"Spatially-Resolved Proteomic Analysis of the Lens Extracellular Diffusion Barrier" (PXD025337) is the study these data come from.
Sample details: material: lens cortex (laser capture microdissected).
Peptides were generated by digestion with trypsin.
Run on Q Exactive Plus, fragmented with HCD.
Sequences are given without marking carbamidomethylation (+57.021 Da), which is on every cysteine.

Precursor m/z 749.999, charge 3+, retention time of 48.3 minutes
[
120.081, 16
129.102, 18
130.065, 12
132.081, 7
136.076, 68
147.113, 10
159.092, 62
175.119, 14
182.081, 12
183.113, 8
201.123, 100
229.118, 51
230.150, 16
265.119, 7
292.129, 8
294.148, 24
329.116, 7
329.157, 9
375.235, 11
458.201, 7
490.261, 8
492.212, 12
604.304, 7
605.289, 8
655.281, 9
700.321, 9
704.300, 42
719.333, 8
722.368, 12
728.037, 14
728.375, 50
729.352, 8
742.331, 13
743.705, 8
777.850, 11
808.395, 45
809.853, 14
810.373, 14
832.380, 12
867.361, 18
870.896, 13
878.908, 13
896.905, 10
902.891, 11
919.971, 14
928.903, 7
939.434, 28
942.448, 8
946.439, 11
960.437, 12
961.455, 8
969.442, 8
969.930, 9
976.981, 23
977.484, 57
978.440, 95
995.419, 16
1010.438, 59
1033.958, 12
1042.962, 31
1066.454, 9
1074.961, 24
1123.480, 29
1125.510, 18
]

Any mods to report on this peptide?
None.

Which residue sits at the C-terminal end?
R, that is, arginine.

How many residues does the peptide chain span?
Residues: 18.

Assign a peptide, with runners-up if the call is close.
RGDYPDYQQWMGFNDSIR [near certain]

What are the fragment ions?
{"120.081": "imm(F)", "136.076": "imm(Y)", "159.092": "imm(W)", "175.119": "y_1", "329.157": "b_3", "375.235": "y_3", "490.261": "y_4", "604.304": "y_5", "655.281": "b_10 2+", "704.300": "b_6", "808.395": "y_7", "867.361": "b_7", "939.434": "y_8", "995.419": "b_8", "1123.480": "b_9", "1125.510": "y_9"}

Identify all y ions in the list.
y1, y3, y4, y5, y7, y8 and y9.

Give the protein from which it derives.
Gamma-crystallin B (CRYGB, P02526), residues 60 to 77; it is shared, with other genes numbering 1.

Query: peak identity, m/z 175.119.
m/z 175.119 corresponds to y_1, i.e. the last residue (R), charge 1+.

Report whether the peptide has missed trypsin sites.
n = 1; after R1.